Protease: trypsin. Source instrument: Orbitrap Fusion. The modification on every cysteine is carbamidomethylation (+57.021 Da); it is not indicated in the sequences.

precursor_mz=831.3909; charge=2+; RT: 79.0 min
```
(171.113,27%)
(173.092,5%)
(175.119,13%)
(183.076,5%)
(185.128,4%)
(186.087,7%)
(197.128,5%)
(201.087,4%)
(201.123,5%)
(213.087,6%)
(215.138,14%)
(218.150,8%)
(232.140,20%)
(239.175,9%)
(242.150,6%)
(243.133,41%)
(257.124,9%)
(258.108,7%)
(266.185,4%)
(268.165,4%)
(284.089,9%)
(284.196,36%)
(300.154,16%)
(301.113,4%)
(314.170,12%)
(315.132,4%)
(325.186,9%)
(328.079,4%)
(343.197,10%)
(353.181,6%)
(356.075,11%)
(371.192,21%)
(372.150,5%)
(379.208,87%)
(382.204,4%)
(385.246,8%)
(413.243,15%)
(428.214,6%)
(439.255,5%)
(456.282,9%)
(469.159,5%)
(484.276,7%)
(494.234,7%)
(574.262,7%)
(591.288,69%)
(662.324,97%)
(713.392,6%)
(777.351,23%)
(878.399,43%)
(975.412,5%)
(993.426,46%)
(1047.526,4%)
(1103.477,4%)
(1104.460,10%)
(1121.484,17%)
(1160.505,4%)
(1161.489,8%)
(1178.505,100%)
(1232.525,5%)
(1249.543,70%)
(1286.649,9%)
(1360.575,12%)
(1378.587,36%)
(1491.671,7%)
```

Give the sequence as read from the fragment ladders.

The precursor, m/z 831.3909 with charge state 2+, has neutral mass 1660.767 Da.

For the y series, read from the C-terminus and start from water plus a proton (19.018):
y1 175.119: +156.101 = R
y2 232.140: +57.021 = G
y3 379.208: +147.068 = F
y4 494.234: +115.026 = D
y5 591.288: +97.054 = P
y6 662.324: +71.036 = A
y7 777.351: +115.027 = D
y8 878.399: +101.048 = T
y9 993.426: +115.027 = D
y10 1121.484: +128.058 = Q
y11 1178.505: +57.021 = G
y12 1249.543: +71.038 = A
y13 1378.587: +129.044 = E
y14 1491.671: +113.084 = L/I
From the final y ion to the full peptide (MH+): 170.10 = tentatively A + V, or G + L/I, order unknown

From a start of one proton (1.007), the b ions read from the N-terminal end:
b2 171.113: +170.106 = tentatively A + V, or G + L/I, order unknown
b3 284.196: +113.083 = L/I
b4 413.243: +129.047 = E
b5 484.276: +71.033 = A

What the steps support is [170.106]LEAGQDTDAPDFGR; they leave the rest open. Leu and Ile weigh the same, so both are written L.

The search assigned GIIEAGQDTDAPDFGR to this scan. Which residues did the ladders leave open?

170.106: GI, 170.106 by calculation
Calculated mass 1660.769 Da; observed 1660.767 Da.

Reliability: 99%
Fragment matches: b_2 at 171.113 | internal EA-CO at 173.092 | y_1 at 175.119 | internal EA-H2O at 183.076 | internal GQ at 186.087 | internal EA at 201.087 | internal PD at 213.087 | internal IE-CO at 215.138 | y_2 at 232.140 | internal IE at 243.133 | internal AGQ at 257.124 | internal EAG at 258.108 | b_3-H2O at 266.185 | b_3 at 284.196 | internal GQD at 301.113 | internal IEA at 314.170 | internal IEAG at 371.192 | internal AGQD at 372.150 | y_3 at 379.208 | a_4 at 385.246 | b_4 at 413.243 | a_5 at 456.282 | b_5 at 484.276 | y_4 at 494.234 | y_5-NH3 at 574.262 | y_5 at 591.288 | y_6 at 662.324 | y_7 at 777.351 | y_8 at 878.399 | y_9-H2O at 975.412 | y_9 at 993.426 | y_10-H2O at 1103.477 | y_10-NH3 at 1104.460 | y_10 at 1121.484 | y_11-H2O at 1160.505 | y_11-NH3 at 1161.489 | y_11 at 1178.505 | y_12-NH3 at 1232.525 | y_12 at 1249.543 | y_13-H2O at 1360.575 | y_13 at 1378.587 | y_14 at 1491.671